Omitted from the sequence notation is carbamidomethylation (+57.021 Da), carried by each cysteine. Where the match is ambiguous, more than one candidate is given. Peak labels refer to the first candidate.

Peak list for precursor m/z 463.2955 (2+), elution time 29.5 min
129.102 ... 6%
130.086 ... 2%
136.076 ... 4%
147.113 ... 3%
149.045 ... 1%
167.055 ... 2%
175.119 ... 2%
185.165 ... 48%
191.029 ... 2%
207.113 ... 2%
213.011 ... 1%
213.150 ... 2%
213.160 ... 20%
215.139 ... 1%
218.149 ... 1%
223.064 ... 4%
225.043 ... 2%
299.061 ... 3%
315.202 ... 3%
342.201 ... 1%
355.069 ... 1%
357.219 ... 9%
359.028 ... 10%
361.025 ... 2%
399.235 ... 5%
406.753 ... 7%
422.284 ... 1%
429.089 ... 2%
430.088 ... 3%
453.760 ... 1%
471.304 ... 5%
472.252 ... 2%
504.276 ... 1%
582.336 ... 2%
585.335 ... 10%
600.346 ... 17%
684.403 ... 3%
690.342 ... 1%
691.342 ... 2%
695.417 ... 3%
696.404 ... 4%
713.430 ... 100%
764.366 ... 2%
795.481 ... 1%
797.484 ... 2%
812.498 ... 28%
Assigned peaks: y1 at 147.113, y2 at 218.149, y3 at 315.202, y4 at 471.304, y5 at 600.346, y6 at 713.430, y6++ at 357.219, y7 at 812.498, y7++ at 406.753, b2 at 213.160, y1-H2O at 129.102, y1-NH3 at 130.086, y5-H2O at 582.336, y6-H2O at 695.417, y6-NH3 at 696.404, a2 at 185.165, int. VIE at 342.201, int. IER at 399.235
Likeliest peptide: IVIERPAK, 99%
Mods: none | Monoisotopic mass: 924.5757 Da | Precursor error: +0.9 ppm | Intensity explained: 79% | Residues the ladder does not order: none

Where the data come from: The proteins were cleaved with trypsin. The measurements were made on Q Exactive HF.